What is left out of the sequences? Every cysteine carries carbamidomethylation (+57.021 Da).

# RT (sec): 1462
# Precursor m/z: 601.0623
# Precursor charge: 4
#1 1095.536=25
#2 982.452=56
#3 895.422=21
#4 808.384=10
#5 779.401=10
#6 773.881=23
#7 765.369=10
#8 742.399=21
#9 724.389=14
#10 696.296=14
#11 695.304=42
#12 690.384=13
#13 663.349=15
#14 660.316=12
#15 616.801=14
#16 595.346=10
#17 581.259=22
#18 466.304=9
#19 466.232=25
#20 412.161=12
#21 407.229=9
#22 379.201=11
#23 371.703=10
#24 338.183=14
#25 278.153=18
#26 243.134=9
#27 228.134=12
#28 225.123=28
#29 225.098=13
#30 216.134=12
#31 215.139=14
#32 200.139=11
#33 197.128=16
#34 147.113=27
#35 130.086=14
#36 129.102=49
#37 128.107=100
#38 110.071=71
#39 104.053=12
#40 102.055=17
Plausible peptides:
* ELGISLEHPYGKEVEVLMETK (prob. 60%)
Measured neutral mass: 2400.220 Da
Peaks accounted for: 147.113 [y1]; 243.134 [b2]; 742.399 [b7]; 129.102 [y1-H2O]; 130.086 [y1-NH3]; 225.123 [b2-H2O]; 595.346 [b6-H2O]; 724.389 [b7-H2O]; 102.055 [a1]; 215.139 [a2]; 104.053 [immonium M]; 110.071 [immonium H]

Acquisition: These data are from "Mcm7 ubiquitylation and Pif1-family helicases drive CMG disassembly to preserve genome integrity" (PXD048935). The material is from Saccharomyces cerevisiae. Conditions of this sample: strain: W303 background; material: cell extract immunoprecipitate; time: mid S-phase; extract: IgG immunoprecipitation, gel lane cut into 40 slices. enzyme=trypsin. Instrument: Orbitrap Exploris 480.